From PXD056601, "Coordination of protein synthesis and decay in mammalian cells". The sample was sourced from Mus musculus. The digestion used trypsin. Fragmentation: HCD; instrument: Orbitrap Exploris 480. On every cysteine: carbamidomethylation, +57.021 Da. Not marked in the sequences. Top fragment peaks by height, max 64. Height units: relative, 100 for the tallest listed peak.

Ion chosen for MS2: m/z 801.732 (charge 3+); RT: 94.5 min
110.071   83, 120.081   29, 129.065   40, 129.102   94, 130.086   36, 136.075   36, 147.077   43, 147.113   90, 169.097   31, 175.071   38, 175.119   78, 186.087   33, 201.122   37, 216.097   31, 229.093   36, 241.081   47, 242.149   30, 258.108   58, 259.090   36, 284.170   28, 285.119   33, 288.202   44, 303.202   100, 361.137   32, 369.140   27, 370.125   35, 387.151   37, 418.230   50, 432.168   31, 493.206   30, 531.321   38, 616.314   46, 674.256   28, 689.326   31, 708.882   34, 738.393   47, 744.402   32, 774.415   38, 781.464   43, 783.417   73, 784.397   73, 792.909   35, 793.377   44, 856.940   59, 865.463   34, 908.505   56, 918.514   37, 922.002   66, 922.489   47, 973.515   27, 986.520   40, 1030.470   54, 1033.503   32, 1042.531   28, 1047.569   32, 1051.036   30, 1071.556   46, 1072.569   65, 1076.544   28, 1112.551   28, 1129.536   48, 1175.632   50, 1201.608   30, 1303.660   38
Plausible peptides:
* SSQEELQNALQQEHHIIDGVK 99%
Elemental formula: C101H163N31O37
Calculated monoisotopic mass: 2402.1826 Da
Matched intensity: 45%
Measured neutral mass: 2402.174 Da
Order not fixed by the main ion series: Q7-N8, H15-I16, G19-V20
Fragment matches: y3 at 303.202, y1-H2O at 129.102, y1 at 147.113, Imm-H at 110.071, y16++ at 922.002, y15-NH3++ at 856.940, y10 at 1175.632, y4 at 418.230, a2 at 147.077, y7 at 781.464, y17++ at 986.520, y5 at 531.321, y11 at 1303.660, b2 at 175.071, y8 at 918.514, internal QEE at 387.151, y1-NH3 at 130.086, y14-NH3++ at 792.909, y15++ at 865.463, y12++ at 708.882, b3-H2O at 285.119, y13++ at 744.402, y9 at 1047.569, b4 at 432.168, y18++ at 1051.036, y18-NH3++ at 1042.531, internal QEE-H2O at 369.140